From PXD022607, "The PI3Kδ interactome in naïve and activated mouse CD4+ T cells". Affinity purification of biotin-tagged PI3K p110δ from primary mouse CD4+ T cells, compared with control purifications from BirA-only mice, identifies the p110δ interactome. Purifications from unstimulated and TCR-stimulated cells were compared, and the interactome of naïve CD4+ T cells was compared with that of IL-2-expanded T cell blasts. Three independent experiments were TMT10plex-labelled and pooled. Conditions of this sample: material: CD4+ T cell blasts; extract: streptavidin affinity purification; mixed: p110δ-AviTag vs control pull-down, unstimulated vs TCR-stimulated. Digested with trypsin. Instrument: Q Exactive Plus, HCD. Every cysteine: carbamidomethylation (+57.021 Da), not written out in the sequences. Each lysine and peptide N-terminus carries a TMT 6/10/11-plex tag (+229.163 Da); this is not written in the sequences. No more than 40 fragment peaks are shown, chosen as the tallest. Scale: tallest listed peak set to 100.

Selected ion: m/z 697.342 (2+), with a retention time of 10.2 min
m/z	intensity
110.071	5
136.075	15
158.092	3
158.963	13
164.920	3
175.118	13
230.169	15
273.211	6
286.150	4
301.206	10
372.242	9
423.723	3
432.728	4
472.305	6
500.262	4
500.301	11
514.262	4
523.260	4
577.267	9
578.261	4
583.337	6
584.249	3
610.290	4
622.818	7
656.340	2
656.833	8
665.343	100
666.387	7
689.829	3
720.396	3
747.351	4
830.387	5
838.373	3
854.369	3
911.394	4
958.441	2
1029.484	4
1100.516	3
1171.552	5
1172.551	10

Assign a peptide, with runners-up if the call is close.
1) AAQM[Oxidation]HSGYQR | confident, 99%

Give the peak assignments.
- 110.071: H immonium
- 136.075: Y immonium
- 158.092: y1-NH3
- 175.118: y1
- 230.169: tag ion
- 273.211: a1
- 286.150: y2-NH3
- 301.206: b1
- 372.242: b2
- 472.305: a3
- 500.301: b3
- 523.260: y4
- 583.337: b4-CH4SO
- 610.290: y5
- 665.343: p-CH4SO++
- 720.396: b5-CH4SO
- 747.351: y6
- 830.387: y7-CH4SO
- 958.441: y8-CH4SO
- 1029.484: y9-CH4SO

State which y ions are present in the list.
y1, y4, y5 and y6.